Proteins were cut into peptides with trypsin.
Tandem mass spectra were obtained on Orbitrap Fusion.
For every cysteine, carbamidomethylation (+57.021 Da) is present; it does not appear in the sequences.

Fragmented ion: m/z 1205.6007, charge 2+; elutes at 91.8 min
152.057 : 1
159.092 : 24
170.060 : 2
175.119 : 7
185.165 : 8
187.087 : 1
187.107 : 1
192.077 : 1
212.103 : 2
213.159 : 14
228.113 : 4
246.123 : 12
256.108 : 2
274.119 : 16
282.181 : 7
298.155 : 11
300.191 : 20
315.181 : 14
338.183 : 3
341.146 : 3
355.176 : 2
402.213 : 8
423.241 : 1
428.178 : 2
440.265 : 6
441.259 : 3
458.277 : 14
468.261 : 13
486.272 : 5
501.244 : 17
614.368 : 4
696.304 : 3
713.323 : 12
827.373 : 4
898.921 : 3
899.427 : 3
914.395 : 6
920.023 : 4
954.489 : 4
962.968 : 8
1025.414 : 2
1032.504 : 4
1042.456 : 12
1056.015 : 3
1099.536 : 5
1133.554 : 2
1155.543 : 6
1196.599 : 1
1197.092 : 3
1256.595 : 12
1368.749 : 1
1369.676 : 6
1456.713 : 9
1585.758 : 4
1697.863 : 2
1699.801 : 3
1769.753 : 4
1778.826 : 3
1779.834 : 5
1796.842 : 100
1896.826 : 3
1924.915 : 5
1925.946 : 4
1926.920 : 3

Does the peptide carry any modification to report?
The answer is no.

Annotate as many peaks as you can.
y(1) +R 175.119; y(2) +Y 338.183; y(3) +Y 501.244; y(5) +PD 713.323; y(6) +N 827.373; y(7) +S 914.395; y(8) +Q 1042.456; y(9) +I 1155.543; y(10) +T 1256.595; y(11) +I 1369.676; y(12) +S 1456.713; y(13) +E 1585.758; y(14) +N 1699.801; y(15) +P 1796.842; y(15)^2 898.921; y(16) +K 1924.915; y(16)^2 962.968; y(17)^2 +W 1056.015; y(18)^2 +S 1099.536; b(2) +LV 213.159; b(3) +S 300.191; b(4) +W 486.272; b(5) +K 614.368; b(8) +PNE 954.489; b(12) 1368.749; b(15) +QSN 1697.863; y(5)-NH3 696.304; y(8)-NH3 1025.414; y(15)-H2O 1778.826; y(15)-NH3 1779.834; b(3)-H2O 282.181; b(4)-H2O 468.261; a(2) 185.165; a(4) 458.277; precursor-H2O^2 1196.599; precursor-NH3^2 1197.092; internal VS 187.107; internal PN 212.103; internal SW-CO 246.123; internal SW-H2O 256.108; internal SW 274.119; internal WK 315.181; internal PNE 341.146; internal SWK 402.213; internal PNES 428.178; immonium W 159.092; y(15)^2 isotope 899.427

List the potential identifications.
LVSWKPNESITIQSNPDYYR (prob. 99%)

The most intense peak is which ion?
The ion at m/z 1796.842 is y(15), corresponding to the last 15 residues (PNESITIQSNPDYYR), charge 1+.